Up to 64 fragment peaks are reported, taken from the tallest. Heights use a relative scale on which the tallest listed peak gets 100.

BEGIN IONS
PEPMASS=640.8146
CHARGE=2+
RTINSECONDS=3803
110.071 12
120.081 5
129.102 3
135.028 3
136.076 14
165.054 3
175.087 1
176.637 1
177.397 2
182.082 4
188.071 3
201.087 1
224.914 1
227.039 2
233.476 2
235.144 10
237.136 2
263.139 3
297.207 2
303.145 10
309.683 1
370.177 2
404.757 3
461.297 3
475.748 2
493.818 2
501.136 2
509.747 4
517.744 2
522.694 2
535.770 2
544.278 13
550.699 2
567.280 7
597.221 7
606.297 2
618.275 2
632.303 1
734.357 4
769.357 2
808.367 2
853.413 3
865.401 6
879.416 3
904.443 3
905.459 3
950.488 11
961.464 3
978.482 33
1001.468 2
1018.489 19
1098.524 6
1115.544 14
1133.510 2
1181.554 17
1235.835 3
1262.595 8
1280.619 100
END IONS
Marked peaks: 303.145 -> y2, 904.443 -> y7, 1018.489 -> y8, 509.747 -> y8(2+), 1181.554 -> y9, 263.139 -> b2, 734.357 -> b6, 865.401 -> b7, 978.482 -> b8, 1115.544 -> b9, 1001.468 -> y8-NH3, 961.464 -> b8-NH3, 1098.524 -> b9-NH3, 235.144 -> a2, 950.488 -> a8, 632.303 -> prec-NH3(2+), 1280.619 -> prec, 110.071 -> imm. H, 120.081 -> imm. F, 136.076 -> imm. Y
Best match: VYNNSRMLHF, confident
Modifications: none
Error: +1.1 ppm
Share of listed intensity explained: 72%
Backbone bonds with an ion: 7 of 9
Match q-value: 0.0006
From protein: Ataxin-2-like protein (ATXN2L, Q8WWM7)
Residues: 117-126
Taxon: Homo sapiens
Neutral mass: 1279.615 Da
Order taken from the database: N4-R6

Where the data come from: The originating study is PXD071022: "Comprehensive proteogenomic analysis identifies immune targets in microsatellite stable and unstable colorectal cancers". The sample was taken from Homo sapiens. Conditions of this sample: material: primary tumor tissue (colon); clinical group: colorectal adenocarcinoma; extract: HLA class I peptides (W6/32 immunoprecipitation). No protease step here; the peptides were measured undigested. Measurements were performed with Orbitrap Ascend as the instrument.